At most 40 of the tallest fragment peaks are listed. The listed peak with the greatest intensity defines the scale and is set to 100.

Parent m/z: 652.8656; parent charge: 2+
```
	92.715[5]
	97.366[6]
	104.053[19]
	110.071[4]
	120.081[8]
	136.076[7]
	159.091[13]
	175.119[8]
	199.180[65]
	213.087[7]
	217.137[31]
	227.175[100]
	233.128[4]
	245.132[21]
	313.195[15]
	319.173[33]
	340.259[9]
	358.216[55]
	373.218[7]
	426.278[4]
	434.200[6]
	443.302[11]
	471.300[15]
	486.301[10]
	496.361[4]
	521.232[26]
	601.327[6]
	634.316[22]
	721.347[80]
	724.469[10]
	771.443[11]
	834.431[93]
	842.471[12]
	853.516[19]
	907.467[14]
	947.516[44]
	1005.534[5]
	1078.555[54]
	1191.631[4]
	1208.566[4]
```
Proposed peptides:
#1 LLMILSLSDGSR (prob. 99%)
Precursor mass error: -0.2 ppm; Explained intensity: 81%; Bond coverage: 10 of 11; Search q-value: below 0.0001; Source protein: DUF4910 domain-containing protein (Pden_0089, A1AY62); Location: 397-408; Taxon: Paracoccus denitrificans; Neutral mass: 1303.717 Da
Assigned peaks:
104.053	immonium M
175.119	y1
199.180	a2
217.137	int. LM-CO
227.175	b2
245.132	int. LM
319.173	y3
358.216	b3
434.200	y4
443.302	a4
471.300	b4
521.232	y5
634.316	y6
721.347	y7
834.431	y8
853.516	b8-H2O
947.516	y9
1078.555	y10
1191.631	y11

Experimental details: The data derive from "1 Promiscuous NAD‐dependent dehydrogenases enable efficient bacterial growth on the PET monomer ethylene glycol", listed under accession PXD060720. Derived from Paracoccus denitrificans SD1. Cell pellets lysed in detergent with heat and sonication, reduced (TCEP), alkylated (iodoacetamide), SP3 cleanup and tryptic digest, C18 desalting; nanoLC C18 reversed-phase, Orbitrap, data-independent acquisition. Recorded for this sample: material: cells. Digestion was done with trypsin. The mass spectrometer used was Orbitrap Exploris 480, with HCD as the fragmentation method.